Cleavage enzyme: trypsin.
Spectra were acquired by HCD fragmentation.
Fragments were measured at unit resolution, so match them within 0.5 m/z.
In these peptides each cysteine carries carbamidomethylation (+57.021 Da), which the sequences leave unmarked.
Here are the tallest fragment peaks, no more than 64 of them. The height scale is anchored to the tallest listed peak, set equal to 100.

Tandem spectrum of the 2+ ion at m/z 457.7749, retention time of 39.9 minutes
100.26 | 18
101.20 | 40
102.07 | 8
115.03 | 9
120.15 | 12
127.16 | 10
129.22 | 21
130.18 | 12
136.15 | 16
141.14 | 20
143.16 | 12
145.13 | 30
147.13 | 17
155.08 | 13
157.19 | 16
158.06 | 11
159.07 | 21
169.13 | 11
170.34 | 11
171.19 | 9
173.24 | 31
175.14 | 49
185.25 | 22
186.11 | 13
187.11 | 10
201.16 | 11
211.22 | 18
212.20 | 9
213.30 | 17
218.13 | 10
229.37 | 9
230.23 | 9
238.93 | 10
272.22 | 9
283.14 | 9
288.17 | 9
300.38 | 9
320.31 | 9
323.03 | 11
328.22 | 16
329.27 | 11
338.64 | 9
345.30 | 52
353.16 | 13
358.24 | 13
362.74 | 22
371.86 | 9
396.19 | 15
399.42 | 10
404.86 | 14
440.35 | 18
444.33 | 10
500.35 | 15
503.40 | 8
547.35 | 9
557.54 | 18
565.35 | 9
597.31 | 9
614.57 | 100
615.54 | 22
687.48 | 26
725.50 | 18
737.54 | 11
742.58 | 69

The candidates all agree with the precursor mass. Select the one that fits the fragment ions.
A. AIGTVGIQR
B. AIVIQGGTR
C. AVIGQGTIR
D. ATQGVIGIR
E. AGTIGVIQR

Answer D: ATQGVIGIR. How many b and y ions does each candidate match? 2 for A, 2 for B, 3 for C, 10 for D and 3 for E.

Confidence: high, 99%
Fragment ions:
- a2, 145.13
- y1-H2O, 157.19
- b2, 173.24
- y1, 175.14
- y2, 288.17
- y3, 345.30
- b4, 358.24
- y7^2, 371.86
- b5-NH3, 440.35
- y5, 557.54
- y6, 614.57
- y6 iso1, 615.54
- y7-NH3, 725.50
- y7, 742.58